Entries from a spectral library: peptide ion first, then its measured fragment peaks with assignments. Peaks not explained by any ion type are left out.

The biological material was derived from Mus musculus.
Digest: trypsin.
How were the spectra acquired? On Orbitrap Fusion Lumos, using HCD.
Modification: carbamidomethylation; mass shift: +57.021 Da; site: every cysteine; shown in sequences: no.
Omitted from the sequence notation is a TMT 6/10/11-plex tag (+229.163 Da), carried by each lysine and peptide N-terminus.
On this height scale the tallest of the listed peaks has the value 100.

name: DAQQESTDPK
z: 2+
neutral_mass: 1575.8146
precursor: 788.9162
mz_array: [230.1699, 345.1974, 376.2759, 388.2397, 416.2343, 473.3286, 544.2934, 672.3517, 776.4322, 779.9075, 801.3942, 888.4278, 1086.4906, 1087.4775, 1104.5011]
intensity_array: [15, 11, 5, 4, 5, 100, 15, 11, 4, 6, 12, 5, 6, 6, 76]
assignment: ["whole tag", "b1", "y1", "a2", "b2", "y2", "b3", "b4", "y5", "precursor-H2O++", "b5", "b6", "b8-H2O", "b8-NH3", "b8"]
Confidence in the match: 99%

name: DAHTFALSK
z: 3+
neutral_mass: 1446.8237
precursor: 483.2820
mz_array: [120.0807, 219.1129, 221.1284, 230.1701, 231.1127, 249.1232, 277.1503, 318.6689, 327.6743, 345.1975, 376.2759, 388.2397, 392.2032, 401.2084, 416.2346, 427.7218, 436.7269, 445.2979, 463.3080, 525.2985, 553.2935, 558.3815, 576.3920, 636.3298, 647.4291, 654.3414, 794.4974, 872.4464, 895.5443]
intensity_array: [33, 4, 21, 41, 9, 10, 64, 81, 55, 34, 59, 19, 19, 8, 81, 7, 10, 3, 100, 18, 41, 4, 62, 10, 65, 10, 22, 3, 3]
assignment: ["imm(F)", "FA internal", "TF-CO internal", "whole tag", "TF-H2O internal", "TF internal", "b3++", "b4-H2O++", "b4++", "b1", "y1", "a2", "b5-H2O++", "b5++", "b2", "b6-H2O++", "b6++", "y2-H2O", "y2", "a3", "b3", "y3-H2O", "y3", "b4-H2O", "y4", "b4", "y5", "b6", "y6"]
Confidence in the match: 99%

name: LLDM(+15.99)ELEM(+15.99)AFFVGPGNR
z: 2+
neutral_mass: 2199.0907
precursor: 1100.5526
mz_array: [120.0807, 175.1189, 230.1702, 315.2596, 343.2545, 426.2101, 428.3435, 443.2364, 456.3387, 483.2314, 500.2579, 543.3707, 571.3657, 599.3264, 654.4027, 746.3953, 783.4457, 847.4434, 893.4632, 896.5295, 964.4998, 965.5032, 1025.5717, 1047.5370, 1048.5398, 1176.5804, 1289.6644, 1418.7054]
intensity_array: [10, 13, 89, 42, 68, 15, 11, 14, 31, 25, 29, 15, 100, 12, 12, 13, 35, 11, 10, 21, 17, 19, 26, 24, 27, 15, 16, 8]
assignment: ["imm(F)", "y1", "whole tag", "a1", "b1", "y4-NH3", "a2", "y4", "b2", "y5-NH3", "y5", "a3", "b3", "y6", "b4-CH4SO", "y7", "b5-CH4SO", "b5", "y8", "b6-CH4SO", "y9", "y9 isotope", "b7-CH4SO", "y10-CH4SO", "y10-CH4SO isotope", "y11-CH4SO", "y12-CH4SO", "y13-CH4SO"]
Confidence in the match: 99%